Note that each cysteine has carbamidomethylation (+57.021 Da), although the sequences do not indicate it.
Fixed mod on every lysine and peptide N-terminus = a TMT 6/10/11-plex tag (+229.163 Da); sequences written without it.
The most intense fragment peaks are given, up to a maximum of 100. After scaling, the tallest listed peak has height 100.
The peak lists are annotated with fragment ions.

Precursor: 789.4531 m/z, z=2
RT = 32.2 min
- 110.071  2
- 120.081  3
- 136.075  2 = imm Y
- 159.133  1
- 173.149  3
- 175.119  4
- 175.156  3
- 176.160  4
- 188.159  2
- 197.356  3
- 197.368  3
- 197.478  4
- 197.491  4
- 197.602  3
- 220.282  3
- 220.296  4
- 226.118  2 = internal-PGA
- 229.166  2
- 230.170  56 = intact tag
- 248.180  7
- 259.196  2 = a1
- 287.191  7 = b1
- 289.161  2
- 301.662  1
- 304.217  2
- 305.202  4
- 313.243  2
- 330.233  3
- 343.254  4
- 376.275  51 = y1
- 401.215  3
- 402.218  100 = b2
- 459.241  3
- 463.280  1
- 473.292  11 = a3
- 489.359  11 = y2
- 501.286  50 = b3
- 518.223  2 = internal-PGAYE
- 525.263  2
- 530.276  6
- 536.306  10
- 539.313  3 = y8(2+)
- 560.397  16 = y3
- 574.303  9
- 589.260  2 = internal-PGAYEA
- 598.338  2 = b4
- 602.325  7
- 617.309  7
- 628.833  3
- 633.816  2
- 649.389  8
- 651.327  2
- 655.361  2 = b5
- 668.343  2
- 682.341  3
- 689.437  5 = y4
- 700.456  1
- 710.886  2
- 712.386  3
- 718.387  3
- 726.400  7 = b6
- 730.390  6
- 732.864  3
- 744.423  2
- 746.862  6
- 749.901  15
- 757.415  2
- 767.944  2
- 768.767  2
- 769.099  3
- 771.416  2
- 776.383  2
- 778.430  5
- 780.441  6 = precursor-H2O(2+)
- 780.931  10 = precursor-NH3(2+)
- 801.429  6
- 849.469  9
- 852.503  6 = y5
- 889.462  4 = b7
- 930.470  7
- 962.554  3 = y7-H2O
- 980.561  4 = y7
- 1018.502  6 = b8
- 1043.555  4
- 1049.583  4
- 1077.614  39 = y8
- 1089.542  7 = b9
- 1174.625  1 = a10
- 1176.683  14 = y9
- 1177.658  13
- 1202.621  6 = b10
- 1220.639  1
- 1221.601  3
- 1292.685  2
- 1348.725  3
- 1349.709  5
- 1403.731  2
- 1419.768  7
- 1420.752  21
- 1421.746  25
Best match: GDVPGAYEAIK - 0.99
Calculated monoisotopic mass: 1576.8867 Da | Explained intensity: 59% | Backbone bonds with an ion: 10 of 10 | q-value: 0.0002 | Order taken from the database: none

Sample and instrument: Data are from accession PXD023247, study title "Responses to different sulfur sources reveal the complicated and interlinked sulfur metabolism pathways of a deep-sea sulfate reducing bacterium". Species sampled: Oceanidesulfovibrio marinus. Sample details: run type: fraction series; strain: CS1; material: cells. Proteins were proteolysed with trypsin. Setup: Q Exactive Plus, HCD.